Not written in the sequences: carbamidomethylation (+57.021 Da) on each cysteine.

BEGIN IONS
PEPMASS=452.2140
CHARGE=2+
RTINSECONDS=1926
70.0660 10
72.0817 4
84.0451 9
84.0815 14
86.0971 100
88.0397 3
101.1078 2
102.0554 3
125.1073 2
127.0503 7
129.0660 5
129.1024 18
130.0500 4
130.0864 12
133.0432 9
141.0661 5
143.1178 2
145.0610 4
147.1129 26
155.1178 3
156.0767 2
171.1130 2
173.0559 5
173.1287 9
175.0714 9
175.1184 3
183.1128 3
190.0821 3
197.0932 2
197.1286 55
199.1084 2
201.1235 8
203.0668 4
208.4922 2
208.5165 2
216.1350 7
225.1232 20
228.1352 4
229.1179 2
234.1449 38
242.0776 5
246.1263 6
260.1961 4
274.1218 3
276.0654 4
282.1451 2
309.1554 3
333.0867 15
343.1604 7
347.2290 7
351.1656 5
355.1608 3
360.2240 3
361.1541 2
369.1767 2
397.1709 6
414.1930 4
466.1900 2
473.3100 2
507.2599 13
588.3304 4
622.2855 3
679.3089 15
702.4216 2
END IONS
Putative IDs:
* [Gln->pyro-Glu]-QLGDCISK (99%)
Mods: cyclisation to pyroglutamate on the N-terminus
Mass error: -3.7 ppm
Share of listed intensity explained: 78%
Cleavages seen: 6 of 7
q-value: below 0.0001
Protein: CD166 antigen (ALCAM, A0ABI7X3W5)
Measured neutral mass: 902.413 Da
Residues whose order the peaks leave open: Q1-L2
Ions assigned:
y1 147.1129
y2 234.1449
y3 347.2290
y4 507.2599
y5 622.2855
y6 679.3089
b2 225.1232
b3 282.1451
b4 397.1709
y1-H2O 129.1024
y1-NH3 130.0864
y2-H2O 216.1350
a1 84.0451
a2 197.1286
a4 369.1767
internal LG-CO 143.1178
internal GD-CO 145.0610
internal LG 171.1130
internal GD 173.0559
internal IS-CO 173.1287
internal IS-H2O 183.1128
internal IS 201.1235
internal CI-CO 246.1263
internal CI 274.1218
internal DC 276.0654
internal GDC 333.0867
internal CIS 361.1541
imm(K-NH3) 84.0815
imm(L/I) 86.0971
imm(D) 88.0397
imm(K) 101.1078
imm(C(cam)) 133.0432

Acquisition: Sample organism: Felis catus. The sample: material: brain tissue; health: healthy. The protease here was trypsin. The mass spectrometer used was Q Exactive HF, with HCD as the fragmentation method.